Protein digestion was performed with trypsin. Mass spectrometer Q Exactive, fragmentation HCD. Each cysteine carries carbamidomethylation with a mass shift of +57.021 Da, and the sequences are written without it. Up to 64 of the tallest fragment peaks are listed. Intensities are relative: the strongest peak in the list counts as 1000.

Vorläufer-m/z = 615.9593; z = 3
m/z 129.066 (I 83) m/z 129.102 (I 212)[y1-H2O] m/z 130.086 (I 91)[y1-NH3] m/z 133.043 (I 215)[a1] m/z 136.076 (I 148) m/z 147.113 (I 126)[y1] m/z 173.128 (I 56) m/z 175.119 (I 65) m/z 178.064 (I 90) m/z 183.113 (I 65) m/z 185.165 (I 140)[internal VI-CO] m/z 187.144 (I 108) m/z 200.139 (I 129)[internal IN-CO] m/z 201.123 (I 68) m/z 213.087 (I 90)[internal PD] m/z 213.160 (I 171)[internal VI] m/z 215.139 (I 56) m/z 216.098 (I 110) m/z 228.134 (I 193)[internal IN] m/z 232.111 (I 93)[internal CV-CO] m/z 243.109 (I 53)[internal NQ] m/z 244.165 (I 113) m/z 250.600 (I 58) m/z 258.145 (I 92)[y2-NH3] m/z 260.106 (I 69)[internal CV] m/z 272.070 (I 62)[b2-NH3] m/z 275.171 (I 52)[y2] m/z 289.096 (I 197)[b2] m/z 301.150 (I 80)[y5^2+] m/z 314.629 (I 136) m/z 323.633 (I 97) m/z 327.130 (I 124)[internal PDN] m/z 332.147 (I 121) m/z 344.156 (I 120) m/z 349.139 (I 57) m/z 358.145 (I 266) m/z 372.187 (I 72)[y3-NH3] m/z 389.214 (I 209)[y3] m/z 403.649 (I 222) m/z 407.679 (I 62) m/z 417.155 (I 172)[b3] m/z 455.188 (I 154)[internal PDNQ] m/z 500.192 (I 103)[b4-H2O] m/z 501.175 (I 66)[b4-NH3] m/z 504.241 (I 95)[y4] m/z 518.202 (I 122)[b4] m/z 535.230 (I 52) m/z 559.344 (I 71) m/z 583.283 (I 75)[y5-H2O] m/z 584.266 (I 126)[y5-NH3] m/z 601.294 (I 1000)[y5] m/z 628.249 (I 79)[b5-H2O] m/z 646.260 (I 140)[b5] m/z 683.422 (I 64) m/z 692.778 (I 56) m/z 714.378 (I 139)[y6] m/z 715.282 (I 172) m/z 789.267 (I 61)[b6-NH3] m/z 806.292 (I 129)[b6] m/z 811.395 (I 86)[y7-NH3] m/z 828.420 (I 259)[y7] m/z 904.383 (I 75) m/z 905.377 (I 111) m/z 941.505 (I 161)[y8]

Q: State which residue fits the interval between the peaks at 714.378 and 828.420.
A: Observed 114.042, residue mass 114.043, matched to asparagine (N).

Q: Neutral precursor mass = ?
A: Neutral mass: 1844.856 Da; formula: (m/z − 1.00728) × 3.

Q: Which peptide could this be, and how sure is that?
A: CQQTQCVINLPDNQK, 0.99